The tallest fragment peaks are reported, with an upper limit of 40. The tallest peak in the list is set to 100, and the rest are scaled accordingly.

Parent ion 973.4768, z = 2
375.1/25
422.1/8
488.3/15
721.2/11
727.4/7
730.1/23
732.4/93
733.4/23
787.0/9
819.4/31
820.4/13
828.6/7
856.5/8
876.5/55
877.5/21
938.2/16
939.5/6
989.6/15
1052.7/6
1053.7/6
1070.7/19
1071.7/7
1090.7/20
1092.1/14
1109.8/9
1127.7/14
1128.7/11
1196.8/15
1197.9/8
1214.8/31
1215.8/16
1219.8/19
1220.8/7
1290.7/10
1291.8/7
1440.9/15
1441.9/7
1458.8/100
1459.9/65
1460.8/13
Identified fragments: y15 = 1458.8, y7 = 732.4, y15 M+1 = 1459.9, y9 = 876.5, y8 = 819.4, b12 = 1214.8, y15(2+) = 730.1, y7 M+1 = 733.4, y9 M+1 = 877.5, y11 = 1090.7, b10 = 1070.7, y12 = 1219.8, b12 M+1 = 1215.8, b12-H2O = 1196.8, b4 = 488.3, y10 = 989.6, y15-H2O = 1440.9, b11 = 1127.7, y8 M+1 = 820.4, b11 M+1 = 1128.7, y15-H2O(2+) = 721.2, y13 = 1290.7, b11-H2O = 1109.8, b12-H2O M+1 = 1197.9, b8 = 856.5, b7 = 727.4, b10 M+1 = 1071.7, y13 M+1 = 1291.8, y12 M+1 = 1220.8, y15-H2O M+1 = 1441.9, a8 = 828.6, b10-H2O = 1052.7, b9-H2O = 939.5
Suggested sequence: TC(cam)LLPAAETLGSPGGVSC(cam)R
Certainty: almost certain
PTMs: carbamidomethylation on C2 and carbamidomethylation on C18; Chemical formula: C80H136N24O28S2; Theoretical neutral mass: 1944.9397 Da; Backbone bonds with an ion: 8 of 18; Neutral mass: 1944.939 Da; Stretches of unproven order: T1-L4, P5-A6, P13-R19

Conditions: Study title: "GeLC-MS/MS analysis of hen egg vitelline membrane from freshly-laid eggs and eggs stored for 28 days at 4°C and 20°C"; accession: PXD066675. Organism: Gallus gallus. Conditions of this sample: strain: Lohmann Tradition laying hens; material: egg vitelline membrane; time: 28 days storage; treatment: storage at 20 °C. Digestion protease: trypsin. Note that the instrument was LTQ Orbitrap Velos. Fragment m/z values are accurate only to about 0.5.